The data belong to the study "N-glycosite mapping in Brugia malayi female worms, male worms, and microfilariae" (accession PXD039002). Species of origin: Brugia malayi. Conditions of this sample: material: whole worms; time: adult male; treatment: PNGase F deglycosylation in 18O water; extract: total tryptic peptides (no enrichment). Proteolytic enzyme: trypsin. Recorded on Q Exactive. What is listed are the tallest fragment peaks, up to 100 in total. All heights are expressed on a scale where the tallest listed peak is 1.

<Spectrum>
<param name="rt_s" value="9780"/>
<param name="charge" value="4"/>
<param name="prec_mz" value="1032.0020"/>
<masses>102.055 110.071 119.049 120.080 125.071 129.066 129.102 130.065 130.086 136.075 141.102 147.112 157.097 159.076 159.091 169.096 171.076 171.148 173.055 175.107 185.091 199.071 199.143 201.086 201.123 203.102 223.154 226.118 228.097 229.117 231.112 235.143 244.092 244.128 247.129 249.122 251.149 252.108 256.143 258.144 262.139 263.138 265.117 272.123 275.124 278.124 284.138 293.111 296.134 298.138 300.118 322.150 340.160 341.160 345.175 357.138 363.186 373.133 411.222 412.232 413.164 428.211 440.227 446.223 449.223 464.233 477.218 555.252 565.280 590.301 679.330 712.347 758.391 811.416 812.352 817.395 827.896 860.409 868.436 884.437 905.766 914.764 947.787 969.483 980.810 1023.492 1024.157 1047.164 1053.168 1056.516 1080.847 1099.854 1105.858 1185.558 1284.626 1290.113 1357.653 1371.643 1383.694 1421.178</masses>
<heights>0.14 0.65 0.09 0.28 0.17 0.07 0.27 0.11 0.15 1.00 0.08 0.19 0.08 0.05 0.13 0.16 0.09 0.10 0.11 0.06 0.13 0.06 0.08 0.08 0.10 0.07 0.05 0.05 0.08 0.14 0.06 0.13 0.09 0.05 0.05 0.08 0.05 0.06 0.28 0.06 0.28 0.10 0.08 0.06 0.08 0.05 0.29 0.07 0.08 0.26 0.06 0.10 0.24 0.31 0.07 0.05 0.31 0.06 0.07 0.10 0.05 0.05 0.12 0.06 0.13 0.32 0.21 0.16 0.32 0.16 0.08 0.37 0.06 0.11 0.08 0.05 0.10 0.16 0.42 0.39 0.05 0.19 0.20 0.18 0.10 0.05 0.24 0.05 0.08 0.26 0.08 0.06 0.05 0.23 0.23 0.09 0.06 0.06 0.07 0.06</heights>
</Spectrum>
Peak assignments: 102.055 E immonium | 110.071 H immonium | 120.080 F immonium | 129.066 int GA | 129.102 y1-H2O | 130.086 y1-NH3 | 136.075 Y immonium | 141.102 int PA-CO | 147.112 y1 | 157.097 int GV | 159.076 int TG | 159.091 W immonium | 169.096 int PA | 171.148 int VV-CO | 173.055 int DG | 175.107 a2 | 185.091 b2-H2O | 199.143 int VV | 201.086 int AE | 201.123 int IS | 203.102 b2 | 223.154 int HI-CO | 229.117 int VE | 231.112 int FT-H2O | 235.143 int YV-CO | 244.092 int DGA | 244.128 y2-H2O | 247.129 int HH-CO | 249.122 int FT | 251.149 int HI | 252.108 int HN | 256.143 int PW-CO | 258.144 int TGV | 262.139 y2 | 263.138 int YV | 265.117 int EY-CO | 272.123 int GVD | 275.124 int HH | 284.138 int PW | 293.111 int EY | 298.138 int PAE | 322.150 b3-H2O | 340.160 b3 | 341.160 int PWG | 345.175 y3-H2O | 363.186 y3 | 373.133 int DGAE | 411.222 int PAEI | 413.164 int DPAE | 428.211 int SKDP | 440.227 int PWGV | 446.223 y4-H2O | 449.223 a4 | 464.233 y4 | 477.218 b4 | 555.252 int PWGVD | 565.280 y5 | 590.301 b5 | 679.330 b12 2+ | 712.347 y6 | 758.391 b7-H2O | 811.416 y7 | 817.395 b23 3+ | 827.896 b15 2+ | 860.409 b24 3+ | 868.436 y8 | 884.437 b16 2+ | 914.764 b25 3+ | 947.787 b26 3+ | 969.483 y9 | 980.810 b27 3+ | 1056.516 y10 | 1185.558 y11 | 1284.626 y12 | 1290.113 b24 2+ | 1357.653 b12 | 1371.643 b25 2+ | 1383.694 y13 | 1421.178 b26 2+
Proposed peptide: TTHHISVHNSKDPAEIPWGVDGAEYVVESTGVFTTTDK - almost certain, 99%
Theoretical neutral mass: 4123.9763 Da
Error: +0.6 ppm
Explained intensity: 88%
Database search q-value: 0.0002
Order not fixed by the main ion series: S6-D12, P13-E15, P17-A23